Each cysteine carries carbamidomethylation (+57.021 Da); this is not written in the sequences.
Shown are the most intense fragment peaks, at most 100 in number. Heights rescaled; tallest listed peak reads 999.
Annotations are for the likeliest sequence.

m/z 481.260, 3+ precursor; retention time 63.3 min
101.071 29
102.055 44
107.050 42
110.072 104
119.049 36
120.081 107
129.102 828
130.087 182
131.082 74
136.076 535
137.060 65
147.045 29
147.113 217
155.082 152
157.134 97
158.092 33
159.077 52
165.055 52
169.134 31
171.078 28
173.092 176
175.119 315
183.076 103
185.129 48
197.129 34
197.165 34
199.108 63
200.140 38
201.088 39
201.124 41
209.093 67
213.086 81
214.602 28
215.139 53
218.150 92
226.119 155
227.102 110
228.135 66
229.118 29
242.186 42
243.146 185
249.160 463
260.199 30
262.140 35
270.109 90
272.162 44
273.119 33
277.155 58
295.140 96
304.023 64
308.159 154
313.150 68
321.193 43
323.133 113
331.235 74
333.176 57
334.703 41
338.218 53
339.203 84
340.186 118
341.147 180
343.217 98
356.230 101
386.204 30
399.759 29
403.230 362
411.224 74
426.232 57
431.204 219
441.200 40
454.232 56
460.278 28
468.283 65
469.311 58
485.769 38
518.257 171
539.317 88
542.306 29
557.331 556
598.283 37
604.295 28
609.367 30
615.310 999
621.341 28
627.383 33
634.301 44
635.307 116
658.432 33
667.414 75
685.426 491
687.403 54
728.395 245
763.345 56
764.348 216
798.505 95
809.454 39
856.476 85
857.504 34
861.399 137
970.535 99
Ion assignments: y1 +R 175.119, y3 +ID 403.230, y4 +D 518.257, y5 +P 615.310, y5(2+) 308.159, y6 +L 728.395, y8 +NK 970.535, y8(2+) 485.769, y9(2+) +I 542.306, y11(2+) +SA 621.341, b2 +EA 201.088, y1-NH3 158.092, y2-NH3 273.119, y3-NH3 386.204, y5-NH3 598.283, b2-H2O 183.076, b3-H2O 270.109, b4-H2O 341.147, b5-H2O 454.232, b8-H2O 809.454, a1 102.055, a2 173.092, internal-SAI 272.162, internal-INK 356.230, internal-PDID 441.200, internal-INKL 469.311
Best candidate: EASAINKLPDIDR
Assignment confidence: 99%
Molecular formula: C61H104N18O22 | Bonds covered: 8 of 12 | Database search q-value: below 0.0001 | From protein: Serine acetyltransferase (cysE, A0AAI8QI69)

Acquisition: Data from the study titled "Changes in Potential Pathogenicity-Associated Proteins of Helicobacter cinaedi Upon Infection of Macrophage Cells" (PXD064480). The sample material stems from Helicobacter cinaedi CCUG 18818 = ATCC BAA-847. Sample details: strain: ATCC BAA-847. Proteins were subjected to digestion with trypsin. Instrument: Q Exactive HF.